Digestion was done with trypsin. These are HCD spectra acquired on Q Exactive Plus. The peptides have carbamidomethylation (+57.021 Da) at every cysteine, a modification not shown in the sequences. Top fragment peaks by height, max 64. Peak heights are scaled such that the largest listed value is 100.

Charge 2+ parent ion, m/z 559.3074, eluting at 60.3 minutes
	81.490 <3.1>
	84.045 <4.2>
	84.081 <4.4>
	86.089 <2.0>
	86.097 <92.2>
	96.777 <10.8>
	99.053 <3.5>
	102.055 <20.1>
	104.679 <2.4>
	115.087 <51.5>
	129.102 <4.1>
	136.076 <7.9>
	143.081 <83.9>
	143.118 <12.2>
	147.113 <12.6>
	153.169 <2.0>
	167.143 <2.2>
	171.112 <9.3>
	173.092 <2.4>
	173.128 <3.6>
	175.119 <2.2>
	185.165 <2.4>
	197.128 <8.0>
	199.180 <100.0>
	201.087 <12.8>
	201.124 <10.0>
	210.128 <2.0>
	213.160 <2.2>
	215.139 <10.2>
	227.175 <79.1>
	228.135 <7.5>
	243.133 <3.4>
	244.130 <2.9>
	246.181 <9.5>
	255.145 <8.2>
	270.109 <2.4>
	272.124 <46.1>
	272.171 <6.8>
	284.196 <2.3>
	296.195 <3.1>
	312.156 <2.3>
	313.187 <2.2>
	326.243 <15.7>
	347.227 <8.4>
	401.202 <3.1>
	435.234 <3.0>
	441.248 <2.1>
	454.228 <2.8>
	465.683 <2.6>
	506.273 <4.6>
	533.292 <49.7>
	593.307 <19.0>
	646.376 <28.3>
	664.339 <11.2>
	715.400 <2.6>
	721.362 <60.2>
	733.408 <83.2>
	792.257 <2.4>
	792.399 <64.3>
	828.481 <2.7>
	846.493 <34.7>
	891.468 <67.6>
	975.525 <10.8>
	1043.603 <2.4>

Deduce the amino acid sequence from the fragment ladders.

Precursor neutral mass is 1116.600 Da (m/z 559.3074, charge state 2+).

y ions, from the C-terminus, starting at water plus a proton (19.018):
y1 147.113: +128.095 = K
y2 246.181: +99.068 = V
y3 347.227: +101.046 = T
y ion 533.292: +186.065 = possibly W, or A + D, or E + G
y ion 646.376: +113.084 = L/I
y ion 733.408: +87.032 = S
y ion 846.493: +113.085 = L/I
y ion 975.525: +129.032 = E
From the last y ion up to MH+: 142.08 = maybe A + A

Start at 1.007 (a proton) and follow the b series from the N-terminus:
b2 143.081: +142.074 = maybe A + A
b3 272.124: +129.043 = E

These singly charged ions give only part of the sequence: (142.074 Da)ELSL(186.065 Da)TVK. I and L are not distinguished.

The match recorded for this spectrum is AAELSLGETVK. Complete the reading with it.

142.074: AA, 142.074 by calculation
186.065: GE, 186.064 by calculation
Whole peptide: calculated 1116.603 Da, measured 1116.600.

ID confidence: 0.99
Assigned peaks: 147.113 y1; 246.181 y2; 347.227 y3; 533.292 y5; 646.376 y6; 733.408 y7; 846.493 y8; 975.525 y9; 143.081 b2; 272.124 b3; 129.102 y1-H2O; 715.400 y7-H2O; 828.481 y8-H2O; 454.228 b5-H2O; 115.087 a2; 244.130 a3; 143.118 internal-LG-CO; 171.112 internal-LG; 173.092 internal-AE-CO; 173.128 internal-LS-CO; 201.087 internal-AE; 201.124 internal-LS; 215.139 internal-EL-CO; 243.133 internal-EL; 401.202 internal-AELS; 84.045 E-H2O immonium; 84.081 K-NH3 immonium; 86.097 L/I immonium; 102.055 E immonium
Likely interfering peptide: LIVAGASAYPR [z=2] - 175.119 y1; 227.175 b2; 272.171 y2; 326.243 b3; 435.234 y3; 506.273 y4; 593.307 y5; 664.339 y6; 721.362 y7; 792.399 y8; 891.468 y9